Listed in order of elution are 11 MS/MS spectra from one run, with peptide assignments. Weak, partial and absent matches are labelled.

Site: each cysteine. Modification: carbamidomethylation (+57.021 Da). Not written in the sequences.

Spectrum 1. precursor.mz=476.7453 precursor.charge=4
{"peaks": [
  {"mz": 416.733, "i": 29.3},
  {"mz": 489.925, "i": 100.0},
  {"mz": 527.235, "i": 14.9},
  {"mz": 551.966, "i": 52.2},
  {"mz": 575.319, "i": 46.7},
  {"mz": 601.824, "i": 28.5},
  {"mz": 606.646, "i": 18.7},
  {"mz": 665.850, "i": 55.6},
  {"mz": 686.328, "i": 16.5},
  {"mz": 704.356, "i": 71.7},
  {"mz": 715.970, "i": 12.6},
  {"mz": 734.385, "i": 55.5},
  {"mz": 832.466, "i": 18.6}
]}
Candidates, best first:
  SYSVHGAALGEKEVEATR [90%]
Chemical formula: C81H130N24O29; Monoisotopic mass: 1902.9436 Da; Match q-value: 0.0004
Identified fragments:
* 416.73 = y7^2
* 489.93 = y14^3
* 551.97 = y16^3
* 575.32 = y5
* 601.82 = y11^2
* 665.85 = y13^2
* 704.36 = y6
* 734.39 = y14^2
* 832.47 = y7

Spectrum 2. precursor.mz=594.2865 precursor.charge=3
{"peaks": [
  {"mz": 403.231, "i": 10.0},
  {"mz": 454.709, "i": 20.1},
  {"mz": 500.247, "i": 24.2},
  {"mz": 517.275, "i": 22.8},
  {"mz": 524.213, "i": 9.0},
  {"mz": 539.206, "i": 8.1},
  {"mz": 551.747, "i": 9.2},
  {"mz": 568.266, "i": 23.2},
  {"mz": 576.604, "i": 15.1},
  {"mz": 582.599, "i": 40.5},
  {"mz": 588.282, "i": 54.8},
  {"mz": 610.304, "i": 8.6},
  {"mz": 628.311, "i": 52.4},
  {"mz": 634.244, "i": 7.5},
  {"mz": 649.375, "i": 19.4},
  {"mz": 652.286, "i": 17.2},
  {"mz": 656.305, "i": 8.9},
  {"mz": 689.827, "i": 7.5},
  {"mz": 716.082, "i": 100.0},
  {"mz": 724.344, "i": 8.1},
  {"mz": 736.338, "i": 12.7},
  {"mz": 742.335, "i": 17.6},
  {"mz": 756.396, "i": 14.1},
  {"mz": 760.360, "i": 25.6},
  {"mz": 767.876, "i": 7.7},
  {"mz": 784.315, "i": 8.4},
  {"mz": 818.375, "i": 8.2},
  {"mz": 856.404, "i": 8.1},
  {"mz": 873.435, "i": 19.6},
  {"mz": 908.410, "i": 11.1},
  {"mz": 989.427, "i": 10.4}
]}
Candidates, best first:
  KEQEIQQLNENLDR plus an aluminium ion in place of three protons (+23.958 Da), site not determined [90%]
Identified fragments:
* 403.23 = y3
* 454.71 = b7^2
* 500.25 = y4-17
* 517.28 = y4
* 539.21 = b4
* 568.27 = b9^2
* 588.28 = precursor-18^3
* 628.31 = y5-18
* 652.29 = b5
* 760.36 = y6
* 908.41 = b7

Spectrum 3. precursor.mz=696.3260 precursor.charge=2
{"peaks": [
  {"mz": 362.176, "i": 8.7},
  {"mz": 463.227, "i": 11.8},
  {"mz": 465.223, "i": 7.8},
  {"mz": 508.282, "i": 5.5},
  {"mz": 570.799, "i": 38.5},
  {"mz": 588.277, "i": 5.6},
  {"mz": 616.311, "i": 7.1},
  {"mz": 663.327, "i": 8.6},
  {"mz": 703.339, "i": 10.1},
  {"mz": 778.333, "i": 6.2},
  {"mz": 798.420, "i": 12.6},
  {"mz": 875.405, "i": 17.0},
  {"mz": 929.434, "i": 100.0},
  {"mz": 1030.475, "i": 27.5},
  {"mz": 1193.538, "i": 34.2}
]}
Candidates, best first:
  PTYTPESPGDATR [90%]
Chemical formula: C59H90N16O23; Monoisotopic mass: 1390.6365 Da; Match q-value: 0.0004
Identified fragments:
* 362.18 = b3
* 463.23 = b4
* 465.22 = y9^2
* 588.28 = y11-18^2
* 616.31 = y6
* 703.34 = y7
* 929.43 = y9
* 1030.48 = y10
* 1193.54 = y11

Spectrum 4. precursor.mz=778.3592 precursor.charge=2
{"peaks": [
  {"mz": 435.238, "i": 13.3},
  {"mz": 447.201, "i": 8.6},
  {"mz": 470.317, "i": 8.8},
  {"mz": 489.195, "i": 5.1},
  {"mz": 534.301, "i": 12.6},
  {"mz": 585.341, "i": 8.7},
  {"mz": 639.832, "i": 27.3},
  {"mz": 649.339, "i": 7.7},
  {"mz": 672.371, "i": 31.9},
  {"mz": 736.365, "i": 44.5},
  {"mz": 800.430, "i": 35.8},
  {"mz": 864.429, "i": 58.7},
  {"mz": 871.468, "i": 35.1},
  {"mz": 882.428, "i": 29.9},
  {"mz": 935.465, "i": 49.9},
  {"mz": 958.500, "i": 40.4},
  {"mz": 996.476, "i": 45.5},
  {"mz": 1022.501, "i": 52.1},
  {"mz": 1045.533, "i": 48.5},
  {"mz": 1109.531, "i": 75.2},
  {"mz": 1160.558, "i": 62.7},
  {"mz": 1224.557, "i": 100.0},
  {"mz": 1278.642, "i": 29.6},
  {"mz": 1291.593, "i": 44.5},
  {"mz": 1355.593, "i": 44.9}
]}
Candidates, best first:
  SLMDSSAQSDVIM(ox)R [99%]
Chemical formula: C61H106N18O25S2; Monoisotopic mass: 1554.7018 Da; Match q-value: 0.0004
Identified fragments:
* 435.24 = y3
* 534.30 = y4
* 585.34 = y5-64
* 649.34 = y5
* 672.37 = y6-64
* 736.37 = y6
* 800.43 = y7-64
* 864.43 = y7
* 871.47 = y8-64
* 935.47 = y8
* 958.50 = y9-64
* 1022.50 = y9
* 1045.53 = y10-64
* 1109.53 = y10
* 1160.56 = y11-64
* 1224.56 = y11
* 1291.59 = y12-64
* 1355.59 = y12

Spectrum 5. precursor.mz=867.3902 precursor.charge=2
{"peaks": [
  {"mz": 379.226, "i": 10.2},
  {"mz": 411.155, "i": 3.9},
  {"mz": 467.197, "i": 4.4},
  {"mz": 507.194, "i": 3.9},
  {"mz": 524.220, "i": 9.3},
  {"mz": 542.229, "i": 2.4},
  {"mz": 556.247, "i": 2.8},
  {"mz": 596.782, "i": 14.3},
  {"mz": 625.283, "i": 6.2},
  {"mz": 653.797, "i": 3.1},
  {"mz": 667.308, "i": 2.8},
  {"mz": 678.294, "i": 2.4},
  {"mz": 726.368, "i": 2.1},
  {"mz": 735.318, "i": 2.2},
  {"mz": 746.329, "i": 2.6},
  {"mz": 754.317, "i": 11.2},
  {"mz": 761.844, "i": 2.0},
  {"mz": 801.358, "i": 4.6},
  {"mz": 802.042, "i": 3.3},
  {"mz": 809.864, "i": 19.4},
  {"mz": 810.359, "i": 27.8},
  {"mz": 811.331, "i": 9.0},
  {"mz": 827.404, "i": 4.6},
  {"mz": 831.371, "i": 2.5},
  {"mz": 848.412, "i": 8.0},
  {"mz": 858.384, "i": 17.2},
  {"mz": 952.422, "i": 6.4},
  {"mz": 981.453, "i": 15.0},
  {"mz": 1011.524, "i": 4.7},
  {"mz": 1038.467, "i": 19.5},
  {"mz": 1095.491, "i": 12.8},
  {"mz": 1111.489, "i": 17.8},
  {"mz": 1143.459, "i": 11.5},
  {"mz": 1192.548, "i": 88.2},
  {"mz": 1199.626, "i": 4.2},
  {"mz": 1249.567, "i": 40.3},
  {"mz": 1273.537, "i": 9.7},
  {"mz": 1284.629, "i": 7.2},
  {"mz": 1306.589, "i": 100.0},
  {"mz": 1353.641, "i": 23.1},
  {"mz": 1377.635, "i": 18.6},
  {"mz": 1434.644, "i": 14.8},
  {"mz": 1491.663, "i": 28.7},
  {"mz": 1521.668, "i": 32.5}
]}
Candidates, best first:
  GGQGGAGGPGGLGGP(ox)M(ox)DFGR [60%]
  other [40%]
Identified fragments:
* 411.16 = b6-17
* 467.20 = b7-18
* 524.22 = b8-18
* 542.23 = b8
* 596.78 = y12^2
* 625.28 = y13^2
* 653.80 = y14^2
* 678.29 = b10-18
* 735.32 = b11-18
* 746.33 = y17^2
* 754.32 = y6
* 801.36 = y18-18^2
* 810.36 = y18^2
* 811.33 = y7
* 848.41 = b12-18
* 858.38 = precursor-18^2
* 981.45 = y9
* 1038.47 = y10
* 1095.49 = y11
* 1192.55 = y12
* 1249.57 = y13
* 1306.59 = y14
* 1377.64 = y15
* 1434.64 = y16
* 1491.66 = y17

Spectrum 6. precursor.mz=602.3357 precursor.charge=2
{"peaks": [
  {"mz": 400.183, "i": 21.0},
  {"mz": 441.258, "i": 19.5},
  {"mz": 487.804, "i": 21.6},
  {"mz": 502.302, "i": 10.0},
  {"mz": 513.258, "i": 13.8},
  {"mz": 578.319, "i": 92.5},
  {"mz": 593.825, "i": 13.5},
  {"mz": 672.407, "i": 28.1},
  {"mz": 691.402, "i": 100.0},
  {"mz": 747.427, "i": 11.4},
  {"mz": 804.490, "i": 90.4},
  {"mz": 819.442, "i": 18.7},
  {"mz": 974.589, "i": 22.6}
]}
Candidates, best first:
  DNGLLLHIH(ox)R [70%]
  other [30%]
Identified fragments:
* 400.18 = b4
* 441.26 = y3
* 487.80 = y8^2
* 513.26 = b5
* 578.32 = y4
* 593.83 = precursor-17^2
* 691.40 = y5
* 804.49 = y6
* 974.59 = y8

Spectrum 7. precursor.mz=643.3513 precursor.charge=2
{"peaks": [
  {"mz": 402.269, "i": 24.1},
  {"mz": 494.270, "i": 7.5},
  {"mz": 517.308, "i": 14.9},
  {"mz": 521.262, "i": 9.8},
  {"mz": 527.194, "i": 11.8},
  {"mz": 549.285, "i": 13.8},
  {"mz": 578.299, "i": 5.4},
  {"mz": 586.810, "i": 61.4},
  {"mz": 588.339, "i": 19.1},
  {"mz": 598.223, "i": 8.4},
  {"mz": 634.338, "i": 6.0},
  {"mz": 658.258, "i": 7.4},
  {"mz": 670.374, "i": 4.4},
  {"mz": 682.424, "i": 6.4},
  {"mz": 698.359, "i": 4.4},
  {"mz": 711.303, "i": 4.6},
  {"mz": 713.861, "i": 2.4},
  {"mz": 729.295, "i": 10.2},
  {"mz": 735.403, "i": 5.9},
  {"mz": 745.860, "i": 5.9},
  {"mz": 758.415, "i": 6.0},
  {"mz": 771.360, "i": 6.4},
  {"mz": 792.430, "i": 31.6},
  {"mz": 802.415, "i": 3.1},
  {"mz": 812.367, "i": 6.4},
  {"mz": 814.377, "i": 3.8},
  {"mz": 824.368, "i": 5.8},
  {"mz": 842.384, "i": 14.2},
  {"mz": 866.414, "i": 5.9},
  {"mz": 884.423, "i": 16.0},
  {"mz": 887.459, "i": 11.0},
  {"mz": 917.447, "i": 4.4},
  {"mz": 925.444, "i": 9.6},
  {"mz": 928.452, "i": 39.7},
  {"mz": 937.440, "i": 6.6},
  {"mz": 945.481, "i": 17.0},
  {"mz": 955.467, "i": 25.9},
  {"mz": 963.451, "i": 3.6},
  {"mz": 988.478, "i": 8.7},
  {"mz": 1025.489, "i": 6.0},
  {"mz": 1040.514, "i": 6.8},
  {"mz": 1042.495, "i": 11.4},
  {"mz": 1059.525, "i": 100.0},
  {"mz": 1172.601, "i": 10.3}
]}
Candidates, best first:
  LLNH(ox)GFADAIAK [90%]
Chemical formula: C58H92N16O17; Monoisotopic mass: 1284.6826 Da; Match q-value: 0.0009
Identified fragments:
* 402.27 = y4
* 494.27 = b4
* 517.31 = y5
* 521.26 = y10-18^2
* 578.30 = y11-17^2
* 586.81 = y11^2
* 588.34 = y6
* 634.34 = precursor-18^2
* 698.36 = b6
* 735.40 = y7
* 792.43 = y8
* 866.41 = b8-18
* 884.42 = b8
* 928.45 = y9-17
* 937.44 = b9-18
* 945.48 = y9
* 955.47 = b9
* 1042.50 = y10-17
* 1059.53 = y10
* 1172.60 = y11

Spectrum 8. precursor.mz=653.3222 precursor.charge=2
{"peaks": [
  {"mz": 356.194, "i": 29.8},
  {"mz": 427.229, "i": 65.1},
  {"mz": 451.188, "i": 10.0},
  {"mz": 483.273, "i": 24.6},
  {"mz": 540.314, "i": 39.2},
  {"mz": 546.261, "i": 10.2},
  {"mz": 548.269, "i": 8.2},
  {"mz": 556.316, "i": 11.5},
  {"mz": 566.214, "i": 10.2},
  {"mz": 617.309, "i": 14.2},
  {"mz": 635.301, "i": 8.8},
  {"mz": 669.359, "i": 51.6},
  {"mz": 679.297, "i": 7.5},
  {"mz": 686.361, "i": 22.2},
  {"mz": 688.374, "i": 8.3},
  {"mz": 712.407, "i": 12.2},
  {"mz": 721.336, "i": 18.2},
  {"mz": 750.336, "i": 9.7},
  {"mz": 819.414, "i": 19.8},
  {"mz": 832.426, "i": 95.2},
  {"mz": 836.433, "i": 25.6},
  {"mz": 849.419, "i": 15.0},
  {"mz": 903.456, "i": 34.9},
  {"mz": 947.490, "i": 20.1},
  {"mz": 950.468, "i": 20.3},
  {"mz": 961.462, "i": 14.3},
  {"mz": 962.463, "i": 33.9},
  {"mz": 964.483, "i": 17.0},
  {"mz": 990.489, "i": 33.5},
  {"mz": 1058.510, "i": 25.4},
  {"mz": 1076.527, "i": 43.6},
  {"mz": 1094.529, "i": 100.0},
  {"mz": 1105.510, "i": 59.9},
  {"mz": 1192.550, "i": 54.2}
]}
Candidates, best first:
  LSDSAYEIALSH [99%]
Chemical formula: C57H88N14O21; Monoisotopic mass: 1304.6248 Da; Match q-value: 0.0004
Identified fragments:
* 356.19 = y3
* 427.23 = y4
* 540.31 = y5
* 669.36 = y6
* 832.43 = y7
* 903.46 = y8
* 990.49 = y9
* 1105.51 = y10
* 1192.55 = y11

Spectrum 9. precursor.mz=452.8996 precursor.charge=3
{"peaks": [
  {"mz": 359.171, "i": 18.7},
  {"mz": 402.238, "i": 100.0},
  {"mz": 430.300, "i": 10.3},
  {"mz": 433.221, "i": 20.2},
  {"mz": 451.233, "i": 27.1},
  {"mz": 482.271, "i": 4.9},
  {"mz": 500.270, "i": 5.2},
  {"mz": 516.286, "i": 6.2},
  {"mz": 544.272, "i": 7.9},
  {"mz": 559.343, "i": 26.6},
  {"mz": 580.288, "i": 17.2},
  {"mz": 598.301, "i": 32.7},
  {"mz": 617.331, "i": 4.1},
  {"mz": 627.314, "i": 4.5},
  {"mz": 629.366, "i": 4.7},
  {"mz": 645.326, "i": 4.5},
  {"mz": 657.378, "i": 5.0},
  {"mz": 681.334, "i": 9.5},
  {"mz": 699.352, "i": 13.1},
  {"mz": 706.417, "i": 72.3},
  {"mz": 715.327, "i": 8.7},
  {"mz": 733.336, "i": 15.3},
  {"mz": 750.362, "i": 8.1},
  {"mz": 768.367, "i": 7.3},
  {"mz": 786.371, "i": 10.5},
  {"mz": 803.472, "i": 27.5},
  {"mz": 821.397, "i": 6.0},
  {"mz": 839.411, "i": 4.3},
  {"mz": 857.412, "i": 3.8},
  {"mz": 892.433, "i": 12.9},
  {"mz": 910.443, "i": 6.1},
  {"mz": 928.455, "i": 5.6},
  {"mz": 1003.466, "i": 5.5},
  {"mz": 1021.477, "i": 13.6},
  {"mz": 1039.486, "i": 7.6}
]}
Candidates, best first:
  VSIEAASTFGW(kyn)GK [85%]
  other [15%]
Chemical formula: C61H93N15O20; Monoisotopic mass: 1355.6721 Da; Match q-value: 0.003
Identified fragments:
* 433.22 = y4-18
* 451.23 = y4
* 500.27 = b5
* 598.30 = y5
* 681.33 = y6-18
* 699.35 = y6
* 768.37 = y7-18
* 786.37 = y7
* 839.41 = y8-18
* 857.41 = y8
* 910.44 = y9-18
* 928.46 = y9
* 1039.49 = y10-18

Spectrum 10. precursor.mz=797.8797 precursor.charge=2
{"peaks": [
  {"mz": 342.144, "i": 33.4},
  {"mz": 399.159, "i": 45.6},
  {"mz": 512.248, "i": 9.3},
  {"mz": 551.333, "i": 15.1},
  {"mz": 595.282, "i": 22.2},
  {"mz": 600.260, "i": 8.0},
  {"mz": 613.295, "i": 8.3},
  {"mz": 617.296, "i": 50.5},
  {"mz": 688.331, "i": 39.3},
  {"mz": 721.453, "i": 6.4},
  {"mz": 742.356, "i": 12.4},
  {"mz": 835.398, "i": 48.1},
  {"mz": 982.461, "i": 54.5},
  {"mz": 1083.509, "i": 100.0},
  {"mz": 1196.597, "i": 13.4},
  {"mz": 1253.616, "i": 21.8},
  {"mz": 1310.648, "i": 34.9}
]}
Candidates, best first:
  (fo)-GQAGGLTFFAPSEER [90%]
Chemical formula: C70H103N19O24; Monoisotopic mass: 1593.7423 Da; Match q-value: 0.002
Identified fragments:
* 342.14 = b4
* 399.16 = b5
* 512.25 = b6
* 595.28 = b7-18
* 600.26 = y5-17
* 613.30 = b7
* 617.30 = y5
* 688.33 = y6
* 742.36 = b8-18
* 835.40 = y7
* 982.46 = y8
* 1083.51 = y9
* 1196.60 = y10
* 1253.62 = y11
* 1310.65 = y12

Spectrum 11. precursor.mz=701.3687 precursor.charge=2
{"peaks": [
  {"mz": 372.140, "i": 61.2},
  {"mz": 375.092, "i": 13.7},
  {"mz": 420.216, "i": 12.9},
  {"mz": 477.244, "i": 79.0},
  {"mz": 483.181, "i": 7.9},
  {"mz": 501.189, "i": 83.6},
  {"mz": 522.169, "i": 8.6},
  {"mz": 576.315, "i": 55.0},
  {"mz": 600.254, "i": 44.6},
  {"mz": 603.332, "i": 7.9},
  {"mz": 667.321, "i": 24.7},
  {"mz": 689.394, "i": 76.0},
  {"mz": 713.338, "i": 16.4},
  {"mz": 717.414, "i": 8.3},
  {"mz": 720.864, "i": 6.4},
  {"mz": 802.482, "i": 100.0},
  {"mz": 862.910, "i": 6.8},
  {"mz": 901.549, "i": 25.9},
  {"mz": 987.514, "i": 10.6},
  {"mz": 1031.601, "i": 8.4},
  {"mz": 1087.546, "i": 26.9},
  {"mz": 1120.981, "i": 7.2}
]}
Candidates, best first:
  (fo)-DIDEVILVGGSTR [85%]
  other [15%]
Chemical formula: C59H100N16O23; Monoisotopic mass: 1400.7147 Da; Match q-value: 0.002
Identified fragments:
* 372.14 = b3
* 420.22 = y4
* 477.24 = y5
* 483.18 = b4-18
* 501.19 = b4
* 576.32 = y6
* 600.25 = b5
* 689.39 = y7
* 713.34 = b6
* 802.48 = y8
* 901.55 = y9

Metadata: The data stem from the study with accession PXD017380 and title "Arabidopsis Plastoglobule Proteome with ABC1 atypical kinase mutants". The biological material was derived from Arabidopsis thaliana. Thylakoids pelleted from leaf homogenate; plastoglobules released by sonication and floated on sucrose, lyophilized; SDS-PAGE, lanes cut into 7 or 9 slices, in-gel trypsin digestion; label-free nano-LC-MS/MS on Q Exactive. Recorded for this sample: strain: Col-0; time: 2.5 weeks growth; medium: soil, 16 hour photoperiod. The digesting enzyme was trypsin. The instrument used was Q Exactive.